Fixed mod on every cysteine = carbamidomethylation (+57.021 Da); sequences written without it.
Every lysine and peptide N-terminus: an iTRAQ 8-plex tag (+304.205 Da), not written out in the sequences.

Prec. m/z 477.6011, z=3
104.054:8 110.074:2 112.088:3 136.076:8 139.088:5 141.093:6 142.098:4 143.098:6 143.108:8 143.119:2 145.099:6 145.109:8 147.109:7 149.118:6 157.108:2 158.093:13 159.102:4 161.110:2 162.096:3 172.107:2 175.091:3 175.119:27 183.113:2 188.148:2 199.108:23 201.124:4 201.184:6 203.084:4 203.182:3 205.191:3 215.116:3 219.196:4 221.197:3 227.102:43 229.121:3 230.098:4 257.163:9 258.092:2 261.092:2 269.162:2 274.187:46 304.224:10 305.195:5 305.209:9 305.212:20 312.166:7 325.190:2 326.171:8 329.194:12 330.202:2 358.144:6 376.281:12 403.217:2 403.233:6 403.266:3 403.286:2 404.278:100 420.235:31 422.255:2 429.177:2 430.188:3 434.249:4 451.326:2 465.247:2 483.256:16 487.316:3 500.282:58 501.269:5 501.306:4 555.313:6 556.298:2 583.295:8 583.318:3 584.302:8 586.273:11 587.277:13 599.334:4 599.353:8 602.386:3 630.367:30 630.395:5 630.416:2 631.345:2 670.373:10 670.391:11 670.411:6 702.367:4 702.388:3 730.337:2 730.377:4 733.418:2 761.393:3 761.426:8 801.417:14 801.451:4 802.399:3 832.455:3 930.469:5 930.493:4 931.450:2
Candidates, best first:
* VPEMAVPEVR, probability 99%
Modified residues: only the fixed ones
Chemical formula: C56[13C]7H107N16[15N]O18S
Theoretical neutral mass: 1429.7906 Da
Bonds covered: 9 of 9
Protein's organism: Felis catus
Observed mass: 1429.781 Da
Fragment assignments:
  404.278 b1
  500.282 y4
  274.187 y2
  227.102 int. PE
  630.367 b3
  175.119 y1
  199.108 int. PE-CO
  305.212 cleaved tag
  483.256 y4-NH3
  801.417 y7
  158.093 y1-NH3
  376.281 a1
  670.391 y6
  257.163 y2-NH3
  599.353 y5
  326.171 int. VPE
  104.054 imm(M)
  761.426 b4
  358.144 int. PEM
  403.233 y3
  930.469 y8
  203.084 int. MA
  602.386 a3
  175.091 int. MA-CO
  112.088 imm(R-NH3)
  832.455 b5
  157.108 y1-H2O
  261.092 int. EM
  733.418 a4

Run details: Biological source: Felis catus. Experimental condition: time: 7 days post-infection. Digested with trypsin. Instrument used: TripleTOF 5600.